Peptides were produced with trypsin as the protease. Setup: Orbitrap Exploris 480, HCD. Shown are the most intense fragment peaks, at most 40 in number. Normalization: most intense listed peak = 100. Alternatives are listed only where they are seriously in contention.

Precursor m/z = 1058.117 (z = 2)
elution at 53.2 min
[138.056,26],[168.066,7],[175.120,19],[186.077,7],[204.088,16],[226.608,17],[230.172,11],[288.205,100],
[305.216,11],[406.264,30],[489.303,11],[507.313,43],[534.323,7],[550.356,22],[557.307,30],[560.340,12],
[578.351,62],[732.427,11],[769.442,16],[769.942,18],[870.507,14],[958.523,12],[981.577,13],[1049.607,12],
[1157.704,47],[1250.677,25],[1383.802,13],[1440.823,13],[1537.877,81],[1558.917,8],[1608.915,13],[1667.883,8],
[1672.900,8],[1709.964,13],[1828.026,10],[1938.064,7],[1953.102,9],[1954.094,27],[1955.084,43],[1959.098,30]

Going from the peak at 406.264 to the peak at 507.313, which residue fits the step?
Peak-to-peak difference 101.049; matches threonine (T), residue mass 101.048.

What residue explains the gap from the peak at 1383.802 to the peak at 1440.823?
The distance between the peaks is 57.021, which fits the residue mass of glycine (G), 57.021.

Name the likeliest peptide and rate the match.
(tmtpro)-TTAPGPEPAK(tmtpro)PGDLR (prob. 99%)

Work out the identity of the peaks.
- 288.21: y2
- 1537.88: y12
- 578.35: b3
- 1157.70: y8
- 507.31: b2
- 557.31: y5
- 406.26: b1
- 550.36: a3
- 175.12: y1
- 769.94: y12++ M+1
- 769.44: y12++
- 870.51: int(PAK(tmtpro)PGD)
- 1608.92: y13
- 1440.82: y11
- 1383.80: y10
- 1709.96: y14
- 560.34: b3-H2O
- 958.52: b7
- 1049.61: prec-NH3++
- 732.43: b5
- 305.22: intact tag
- 489.30: b2-H2O
- 1828.03: b13
- 1558.92: b10

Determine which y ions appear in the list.
y1, y2, y5, y8, y10, y11, y12, y13 and y14.

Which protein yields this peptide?
Zinc finger CCCH domain-containing protein 18 (Zc3h18, Q0P678), residues 648 to 662.

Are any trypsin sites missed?
None were missed.

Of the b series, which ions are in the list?
b1, b2, b3, b5, b7, b10 and b13.